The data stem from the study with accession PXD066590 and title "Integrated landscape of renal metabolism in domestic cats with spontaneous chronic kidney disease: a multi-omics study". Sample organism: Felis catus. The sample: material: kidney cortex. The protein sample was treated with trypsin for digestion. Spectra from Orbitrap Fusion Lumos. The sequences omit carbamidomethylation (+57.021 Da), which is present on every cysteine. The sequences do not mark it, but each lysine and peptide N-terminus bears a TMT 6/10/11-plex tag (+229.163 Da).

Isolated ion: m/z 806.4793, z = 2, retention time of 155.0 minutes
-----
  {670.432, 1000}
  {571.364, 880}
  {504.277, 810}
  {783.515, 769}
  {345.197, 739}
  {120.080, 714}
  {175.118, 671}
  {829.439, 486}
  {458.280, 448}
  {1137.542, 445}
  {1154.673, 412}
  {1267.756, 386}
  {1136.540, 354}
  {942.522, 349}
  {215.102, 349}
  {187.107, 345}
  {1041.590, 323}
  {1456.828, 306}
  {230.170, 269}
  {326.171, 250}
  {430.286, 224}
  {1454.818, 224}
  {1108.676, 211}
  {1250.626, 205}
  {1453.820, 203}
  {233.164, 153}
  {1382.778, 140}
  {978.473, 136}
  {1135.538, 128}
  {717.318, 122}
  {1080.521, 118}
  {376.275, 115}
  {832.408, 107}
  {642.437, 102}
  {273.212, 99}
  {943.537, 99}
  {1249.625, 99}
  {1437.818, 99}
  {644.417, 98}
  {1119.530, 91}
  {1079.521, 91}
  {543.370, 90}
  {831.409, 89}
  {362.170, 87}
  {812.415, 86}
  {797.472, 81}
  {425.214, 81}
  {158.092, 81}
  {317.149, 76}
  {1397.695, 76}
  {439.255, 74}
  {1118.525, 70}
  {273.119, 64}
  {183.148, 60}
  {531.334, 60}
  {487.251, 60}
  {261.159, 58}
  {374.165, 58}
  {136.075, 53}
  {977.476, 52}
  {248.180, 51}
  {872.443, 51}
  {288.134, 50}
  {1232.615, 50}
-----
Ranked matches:
1. DILVLPLDLTDR	confident
Molecular formula: C70[13C]4H127N16[15N]O22
Precursor error: -0.4 ppm
Explained intensity: 61%
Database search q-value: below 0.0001
Taxon: Felis catus
Measured neutral mass: 1610.944 Da
Residues whose order the peaks leave open: P6-D8, L9-D11
Fragment ions: [(670.432, "b4"), (571.364, "b3"), (504.277, "y4"), (783.515, "b5"), (345.197, "b1"), (175.118, "y1"), (829.439, "y7"), (458.280, "b2"), (1154.673, "y10"), (1267.756, "y11"), (942.522, "y8"), (1041.590, "y9"), (230.170, "tag ion"), (326.171, "PLD internal"), (430.286, "a2"), (1108.676, "b8"), (642.437, "a4"), (543.370, "a3"), (812.415, "y7-NH3"), (797.472, "precursor-H2O++"), (158.092, "y1-NH3"), (439.255, "LPLD internal"), (273.119, "y2-NH3"), (487.251, "y4-NH3"), (374.165, "y3-NH3")]